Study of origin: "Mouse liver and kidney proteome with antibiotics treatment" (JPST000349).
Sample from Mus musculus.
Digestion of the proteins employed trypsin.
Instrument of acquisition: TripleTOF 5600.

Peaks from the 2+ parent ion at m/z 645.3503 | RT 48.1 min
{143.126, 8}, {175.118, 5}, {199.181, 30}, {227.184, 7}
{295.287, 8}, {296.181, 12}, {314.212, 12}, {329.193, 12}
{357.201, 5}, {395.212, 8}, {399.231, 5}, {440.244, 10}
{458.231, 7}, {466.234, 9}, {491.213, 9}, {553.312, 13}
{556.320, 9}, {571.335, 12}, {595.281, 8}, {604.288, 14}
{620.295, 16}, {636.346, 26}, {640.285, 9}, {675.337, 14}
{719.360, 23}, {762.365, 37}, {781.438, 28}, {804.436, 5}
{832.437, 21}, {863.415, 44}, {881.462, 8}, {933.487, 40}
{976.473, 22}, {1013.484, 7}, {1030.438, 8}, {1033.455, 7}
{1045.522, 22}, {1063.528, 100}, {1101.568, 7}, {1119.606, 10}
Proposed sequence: LISLTSALDDNK
Confidence: high, 99%
Mods: none; Elemental formula: C55H96N14O21; Theoretical neutral mass: 1288.6874 Da; Error: -1.1 ppm; Protein: Mitochondrial proton/calcium exchanger protein (Letm1, Q9Z2I0); Organism: Mus musculus; Measured neutral mass: 1288.686 Da; Order not fixed by the main ion series: D9-K12
Identified fragments:
y4	491.213
y5 +L	604.288
y6 +A	675.337
y7 +S	762.365
y8 +T	863.415
y10 +SL	1063.528
b3 +LIS	314.212
y10-H2O	1045.522
a2	199.181
precursor-H2O++	636.346